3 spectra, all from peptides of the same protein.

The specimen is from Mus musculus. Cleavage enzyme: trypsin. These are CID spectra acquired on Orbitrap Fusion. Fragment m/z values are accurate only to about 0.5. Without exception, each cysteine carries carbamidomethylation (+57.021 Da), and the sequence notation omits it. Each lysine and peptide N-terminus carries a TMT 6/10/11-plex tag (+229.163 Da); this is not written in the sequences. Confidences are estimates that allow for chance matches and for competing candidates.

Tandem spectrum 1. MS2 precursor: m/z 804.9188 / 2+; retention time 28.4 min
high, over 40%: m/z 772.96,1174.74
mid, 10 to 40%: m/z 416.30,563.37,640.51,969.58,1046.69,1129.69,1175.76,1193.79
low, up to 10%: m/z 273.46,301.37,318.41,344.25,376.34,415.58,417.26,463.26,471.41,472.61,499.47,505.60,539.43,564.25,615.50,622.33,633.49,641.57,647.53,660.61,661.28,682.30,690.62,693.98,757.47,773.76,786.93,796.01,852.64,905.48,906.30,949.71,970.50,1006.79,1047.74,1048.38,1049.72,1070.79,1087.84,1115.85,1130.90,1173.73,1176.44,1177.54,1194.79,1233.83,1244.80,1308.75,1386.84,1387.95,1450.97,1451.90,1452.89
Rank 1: ADM[Oxidation]PPPDTYK [very high]
Peak labels: 416.30 = b2+; 1046.69 = y7+; 640.51 = y3+; 563.37 = b3+; 969.58 = b7+; 1193.79 = y8+; 796.01 = p-H2O++; 376.34 = y1+; 417.26 = b2+ 13C; 949.71 = y6+; 301.37 = b1+; 852.64 = y5+; 1308.75 = y9+; 1233.83 = b9+; 970.50 = b7+ 13C; 757.47 = b5+; 1194.79 = y8+ 13C; 1047.74 = y7+ 13C; 539.43 = y2+; 564.25 = b3+ 13C; 641.57 = y3+ 13C

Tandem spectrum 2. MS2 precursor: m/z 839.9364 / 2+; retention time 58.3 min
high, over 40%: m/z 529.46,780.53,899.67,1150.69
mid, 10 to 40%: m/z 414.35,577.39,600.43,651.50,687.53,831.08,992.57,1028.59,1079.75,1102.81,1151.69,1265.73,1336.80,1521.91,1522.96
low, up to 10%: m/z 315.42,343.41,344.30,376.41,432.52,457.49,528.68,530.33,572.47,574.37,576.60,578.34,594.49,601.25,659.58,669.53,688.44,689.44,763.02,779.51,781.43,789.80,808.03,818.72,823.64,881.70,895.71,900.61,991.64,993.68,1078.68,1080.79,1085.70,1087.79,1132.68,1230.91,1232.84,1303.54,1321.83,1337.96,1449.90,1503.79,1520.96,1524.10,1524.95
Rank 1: IADASPDEGW[Dioxidation]K [high]
Peak labels: 529.46 = b3+; 1150.69 = y8+; 780.53 = y4+; 899.67 = b7+; 992.57 = y6+; 687.53 = b5+; 1336.80 = y10+; 600.43 = b4+; 1079.75 = y7+; 651.50 = y3+; 1265.73 = y9+; 1028.59 = b8+; 831.08 = p-H2O++; 577.39 = y2-NH3+; 414.35 = b2+; 1151.69 = y8+ 13C; 343.41 = b1+; 376.41 = y1+; 315.42 = a1+; 895.71 = y5+; 530.33 = b3+ 13C; 993.68 = y6+ 13C; 659.58 = a5+; 1132.68 = y8-H2O+; 1085.70 = b9+; 781.43 = y4+ 13C; 1080.79 = y7+ 13C; 572.47 = a4+; 688.44 = b5+ 13C; 669.53 = b5-H2O+; 601.25 = b4+ 13C; 1337.96 = y10+ 13C; 881.70 = b7-H2O+; 594.49 = y2+; 900.61 = b7+ 13C; 578.34 = y2-NH3+ 13C

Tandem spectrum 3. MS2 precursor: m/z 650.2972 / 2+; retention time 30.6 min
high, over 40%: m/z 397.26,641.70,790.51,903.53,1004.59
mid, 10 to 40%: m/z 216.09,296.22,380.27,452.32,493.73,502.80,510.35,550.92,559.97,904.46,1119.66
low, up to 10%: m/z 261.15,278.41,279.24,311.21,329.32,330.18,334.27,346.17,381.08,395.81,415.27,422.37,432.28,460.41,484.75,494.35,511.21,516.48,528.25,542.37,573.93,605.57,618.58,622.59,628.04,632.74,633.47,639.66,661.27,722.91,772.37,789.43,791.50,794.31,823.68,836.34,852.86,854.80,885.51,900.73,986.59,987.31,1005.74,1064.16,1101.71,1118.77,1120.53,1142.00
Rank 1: DDGGSEITNY [very high]
Peak labels: 903.53 = b7+; 1004.59 = b8+; 641.70 = p-H2O++; 397.26 = y3+; 790.51 = b6+; 296.22 = y2+; 510.35 = y4+; 380.27 = y3-NH3+; 904.46 = b7+ 13C; 986.59 = b8-H2O+; 1118.77 = b9+; 1101.71 = b9-NH3+; 661.27 = b5+; 279.24 = y2-NH3+; 1005.74 = b8+ 13C; 633.47 = a5+; 460.41 = b2+; 791.50 = b6+ 13C; 381.08 = y3-NH3+ 13C; 511.21 = y4+ 13C

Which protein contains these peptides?
Titin (Ttn, A2ASS6).